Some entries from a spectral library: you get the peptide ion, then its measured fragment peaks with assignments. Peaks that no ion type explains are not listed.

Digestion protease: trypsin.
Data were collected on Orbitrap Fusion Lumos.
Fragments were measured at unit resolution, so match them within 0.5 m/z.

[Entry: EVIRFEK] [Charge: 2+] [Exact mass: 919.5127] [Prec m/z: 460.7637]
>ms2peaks
102.0 ... 0.188 "a1"
120.1 ... 0.225 "Imm-F"
129.1 ... 0.390 "y1-H2O"
147.1 ... 0.415 "y1"
201.2 ... 0.932 "a2"
211.1 ... 0.092 "b2-H2O"
229.1 ... 0.141 "b2"
258.1 ... 0.107 "y2-H2O"
276.2 ... 0.104 "y2"
396.3 ... 0.152 "y6++"
423.2 ... 0.106 "y3"
451.7 ... 0.863 "parent-H2O++"
480.3 ... 0.463 "b4-H2O"
498.4 ... 0.131 "b4"
579.3 ... 0.269 "y4"
617.4 ... 0.107 "a5"
627.3 ... 0.249 "b5-H2O"
645.3 ... 0.083 "b5"
674.4 ... 0.124 "y5-H2O"
675.3 ... 0.144 "y5-NH3"
692.4 ... 1.000 "y5"
746.4 ... 0.226 "a6"
756.3 ... 0.406 "b6-H2O"
773.5 ... 0.131 "y6-H2O"
774.3 ... 0.449 "b6"
791.5 ... 0.164 "y6"
792.4 ... 0.099 "y6 iso1"
Conf.: 99%

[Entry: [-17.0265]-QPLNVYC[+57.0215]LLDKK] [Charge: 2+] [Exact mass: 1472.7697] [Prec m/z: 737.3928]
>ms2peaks
129.1 ... 0.519 "y1-H2O"
147.2 ... 0.399 "y1"
181.1 ... 0.302 "a2"
209.1 ... 0.315 "b2"
275.2 ... 0.538 "y2"
294.1 ... 0.250 "a3"
390.2 ... 0.335 "y3"
408.2 ... 0.540 "a4"
436.2 ... 0.695 "b4"
503.3 ... 0.351 "y4"
535.3 ... 1.000 "b5"
616.3 ... 0.242 "y5"
776.3 ... 0.584 "y6"
939.4 ... 0.816 "y7"
Conf.: 99%

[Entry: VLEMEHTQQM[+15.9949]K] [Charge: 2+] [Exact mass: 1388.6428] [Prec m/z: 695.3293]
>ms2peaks
110.2 ... 0.137 "Imm-H"
129.2 ... 0.241 "y1-H2O"
185.2 ... 1.000 "a2"
213.2 ... 0.688 "b2"
294.2 ... 0.240 "y2"
342.2 ... 0.400 "b3"
524.9 ... 0.231 "y8++"
645.7 ... 0.129 "y10++"
651.2 ... 0.183 "y5"
686.2 ... 0.143 "parent-H2O++"
770.4 ... 0.099 "y6-H2O"
788.4 ... 0.189 "y6"
917.4 ... 0.151 "y7"
Conf.: 99%

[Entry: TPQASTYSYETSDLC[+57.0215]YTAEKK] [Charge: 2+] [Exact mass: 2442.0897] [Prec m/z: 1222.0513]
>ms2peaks
129.1 ... 0.794 "y1-H2O"
136.1 ... 0.547 "Imm-Y"
171.2 ... 0.786 "a2"
275.2 ... 0.600 "y2"
327.2 ... 0.435 "b3"
380.1 ... 0.385 "b4-H2O"
398.3 ... 1.000 "b4"
475.2 ... 0.579 "y4"
485.1 ... 0.545 "b5"
576.2 ... 0.519 "y5"
586.2 ... 0.415 "b6"
739.4 ... 0.436 "y6"
749.2 ... 0.353 "b7"
899.4 ... 0.644 "y7"
Conf.: 99%

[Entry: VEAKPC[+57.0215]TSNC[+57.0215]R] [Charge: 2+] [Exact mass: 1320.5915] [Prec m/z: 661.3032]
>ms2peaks
175.1 ... 0.013 "y1"
229.1 ... 0.190 "b2"
300.0 ... 0.077 "b3"
447.7 ... 0.239 "y7++"
449.3 ... 0.035 "y3"
511.8 ... 0.120 "y8++"
536.2 ... 0.035 "y4"
547.2 ... 0.036 "y9++"
602.7 ... 0.029 "y10-H2O++"
611.6 ... 0.026 "y10++"
637.2 ... 0.068 "y5"
797.2 ... 0.070 "y6"
876.2 ... 0.021 "y7-H2O"
877.2 ... 0.061 "y7-NH3"
894.3 ... 1.000 "y7"
895.1 ... 0.068 "y7 iso1"
Conf.: 99%

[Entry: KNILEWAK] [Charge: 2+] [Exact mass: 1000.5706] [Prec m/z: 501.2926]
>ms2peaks
129.2 ... 1.000 "y1-H2O"
147.1 ... 0.499 "y1"
159.1 ... 0.173 "Imm-W"
356.2 ... 0.402 "b3"
404.1 ... 0.321 "y3"
452.3 ... 0.630 "b4-NH3"
533.2 ... 0.178 "y4"
598.3 ... 0.248 "b5"
646.3 ... 0.317 "y5"
759.5 ... 0.271 "y6"
873.4 ... 0.460 "y7"
Conf.: 99%